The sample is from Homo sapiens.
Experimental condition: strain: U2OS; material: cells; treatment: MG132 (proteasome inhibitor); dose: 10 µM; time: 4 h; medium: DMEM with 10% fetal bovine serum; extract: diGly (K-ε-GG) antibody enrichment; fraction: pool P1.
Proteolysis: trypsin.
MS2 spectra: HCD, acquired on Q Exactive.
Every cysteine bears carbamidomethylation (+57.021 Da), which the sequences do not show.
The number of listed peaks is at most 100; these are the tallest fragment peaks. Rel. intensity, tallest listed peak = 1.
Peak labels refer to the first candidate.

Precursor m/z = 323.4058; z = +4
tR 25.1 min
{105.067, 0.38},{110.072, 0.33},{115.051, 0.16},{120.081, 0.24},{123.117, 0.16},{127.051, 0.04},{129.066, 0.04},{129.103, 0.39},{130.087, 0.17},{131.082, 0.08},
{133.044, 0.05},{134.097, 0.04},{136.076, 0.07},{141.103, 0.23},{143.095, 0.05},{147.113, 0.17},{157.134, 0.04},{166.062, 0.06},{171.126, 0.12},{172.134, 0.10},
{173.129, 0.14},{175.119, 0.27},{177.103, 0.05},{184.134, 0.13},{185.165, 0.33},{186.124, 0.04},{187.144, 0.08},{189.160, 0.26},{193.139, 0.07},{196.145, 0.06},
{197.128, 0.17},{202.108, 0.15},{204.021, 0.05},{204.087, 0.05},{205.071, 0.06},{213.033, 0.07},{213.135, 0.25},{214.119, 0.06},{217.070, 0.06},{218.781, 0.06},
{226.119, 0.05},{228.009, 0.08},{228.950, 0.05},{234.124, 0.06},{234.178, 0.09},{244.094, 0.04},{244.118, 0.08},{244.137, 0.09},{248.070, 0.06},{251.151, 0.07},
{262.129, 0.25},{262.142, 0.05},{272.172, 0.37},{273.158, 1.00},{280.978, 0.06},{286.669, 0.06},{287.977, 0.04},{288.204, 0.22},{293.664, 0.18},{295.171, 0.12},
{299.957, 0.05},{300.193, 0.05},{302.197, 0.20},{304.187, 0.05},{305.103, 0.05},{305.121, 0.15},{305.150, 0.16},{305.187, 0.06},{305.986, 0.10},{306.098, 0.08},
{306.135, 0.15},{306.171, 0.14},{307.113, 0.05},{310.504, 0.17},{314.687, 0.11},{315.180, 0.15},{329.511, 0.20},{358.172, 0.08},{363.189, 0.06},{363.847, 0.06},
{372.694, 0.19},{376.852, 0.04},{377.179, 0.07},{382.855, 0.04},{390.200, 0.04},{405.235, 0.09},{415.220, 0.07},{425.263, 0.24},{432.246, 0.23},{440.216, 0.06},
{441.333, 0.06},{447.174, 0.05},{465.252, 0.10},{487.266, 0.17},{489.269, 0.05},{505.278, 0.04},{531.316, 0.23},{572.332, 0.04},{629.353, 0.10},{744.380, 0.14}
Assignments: 175.119 -> y1 +R | 288.204 -> y2 +I | 425.263 -> y3 +H | 213.135 -> y3 2+ | 572.332 -> y4 +F | 286.669 -> y4 2+ | 629.353 -> y5 +G | 315.180 -> y5 2+ | 744.380 -> y6 +D | 372.694 -> y6 2+ | 329.511 -> y7 3+ +K[GG] | 248.070 -> b2 +SC | 110.072 -> H immonium | 120.081 -> F immonium | 133.044 -> C(cam) immonium
Assignment: SCGK[GG]DGFHIR
How sure: 0.99
Theoretical neutral mass: 1289.5935 Da | Mass error: +0.5 ppm | Matched intensity: 20% | Cleavages seen: 8 of 9 | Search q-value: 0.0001 | Protein match: Large ribosomal subunit protein uL16 (RPL10, P27635) | Location: 79-88 | Organism: Homo sapiens | Neutral mass: 1289.594 Da | Residues the ladder does not order: S1-C2